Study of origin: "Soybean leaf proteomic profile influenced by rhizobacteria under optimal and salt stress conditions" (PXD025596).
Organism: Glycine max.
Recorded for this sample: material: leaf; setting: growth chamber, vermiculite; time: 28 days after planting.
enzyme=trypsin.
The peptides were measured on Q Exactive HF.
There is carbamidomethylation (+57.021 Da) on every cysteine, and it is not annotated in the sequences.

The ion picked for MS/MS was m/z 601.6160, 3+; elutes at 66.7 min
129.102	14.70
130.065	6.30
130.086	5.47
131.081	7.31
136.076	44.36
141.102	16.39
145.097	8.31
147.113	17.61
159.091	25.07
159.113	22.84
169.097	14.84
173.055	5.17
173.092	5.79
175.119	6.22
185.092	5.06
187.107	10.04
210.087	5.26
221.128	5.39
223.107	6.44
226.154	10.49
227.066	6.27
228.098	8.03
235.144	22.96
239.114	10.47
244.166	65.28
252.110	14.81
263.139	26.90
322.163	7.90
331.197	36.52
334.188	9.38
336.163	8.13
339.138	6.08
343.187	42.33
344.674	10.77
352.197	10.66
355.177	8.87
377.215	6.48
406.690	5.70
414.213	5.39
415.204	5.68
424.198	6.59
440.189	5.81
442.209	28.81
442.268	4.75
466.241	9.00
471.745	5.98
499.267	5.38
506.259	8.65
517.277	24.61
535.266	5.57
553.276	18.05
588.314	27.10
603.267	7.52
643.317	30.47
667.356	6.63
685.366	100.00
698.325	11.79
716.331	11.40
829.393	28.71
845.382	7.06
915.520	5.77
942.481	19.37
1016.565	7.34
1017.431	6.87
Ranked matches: {"LTHNSYEDGTPAWSPK": "99%"}
Theoretical neutral mass: 1801.8271 Da
Explained intensity: 66%
Cleavages seen: 12 of 15
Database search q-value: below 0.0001
From protein: Dipeptidylpeptidase IV N-terminal domain-containing protein (LOC100791865, I1KAD3)
Residues the ladder does not order: L1-H3, D8-G9
Marked peaks:
| m/z | ion |
|---|---|
| 129.102 | y1-H2O |
| 130.086 | y1-NH3 |
| 136.076 | Imm-Y |
| 141.102 | internal-PA-CO |
| 147.113 | y1 |
| 159.091 | Imm-W |
| 169.097 | internal-PA |
| 173.055 | internal-DG |
| 185.092 | internal-SP |
| 226.154 | y2-H2O |
| 239.114 | internal-TH |
| 244.166 | y2 |
| 252.110 | internal-HN |
| 331.197 | y3 |
| 334.188 | b3-H2O |
| 343.187 | y6++ |
| 352.197 | b3 |
| 355.177 | internal-PAW |
| 440.189 | internal-THNS |
| 442.209 | internal-PAWS |
| 466.241 | b4 |
| 499.267 | y4-H2O |
| 517.277 | y4 |
| 535.266 | b5-H2O |
| 553.276 | b5 |
| 588.314 | y5 |
| 667.356 | y6-H2O |
| 685.366 | y6 |
| 698.325 | b6-H2O |
| 716.331 | b6 |
| 845.382 | b7 |
| 1017.431 | b9 |